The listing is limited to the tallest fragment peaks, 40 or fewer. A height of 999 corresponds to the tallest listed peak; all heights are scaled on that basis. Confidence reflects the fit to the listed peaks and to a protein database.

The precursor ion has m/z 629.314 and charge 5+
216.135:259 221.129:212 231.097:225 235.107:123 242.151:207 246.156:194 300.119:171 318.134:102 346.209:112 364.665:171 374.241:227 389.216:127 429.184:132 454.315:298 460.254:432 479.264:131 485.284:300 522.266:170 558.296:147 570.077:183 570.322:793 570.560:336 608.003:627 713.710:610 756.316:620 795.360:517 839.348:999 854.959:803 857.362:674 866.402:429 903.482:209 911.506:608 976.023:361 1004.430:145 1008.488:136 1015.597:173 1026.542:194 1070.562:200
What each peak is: 839.348 b_8-H2O+, 854.959 y_14++, 570.322 y_5-NH3+, 857.362 b_8+, 608.003 y_15+++, 756.316 b_7+, 713.710 y_18+++, 911.506 y_15++, 976.023 y_16++, 231.097 int(TE), 242.151 int(QI), 1026.542 y_17++, 1004.430 b_9+, 429.184 b_8++, 235.107 int(FS), 346.209 y_3+
Peptide candidates: {"SESHSDLTFSTELTNDERKQIHQIAQK": "90%"}
Bonds covered: 8 of 26
From protein: NF-kappa-B-repressing factor (Nkrf, Q8BY02)
Position in protein: 616-642
Observed mass: 3141.534 Da
Order taken from the database: S1-L7, T14-I24, A25-K27

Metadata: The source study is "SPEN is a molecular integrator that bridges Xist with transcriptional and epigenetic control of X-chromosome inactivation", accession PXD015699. The sample derives from Mus musculus. The sample: material: nuclear extract; extract: GFP-trap immunoprecipitate. Proteins were proteolysed with trypsin. Instrument: Q Exactive HF-X (fragmentation by HCD).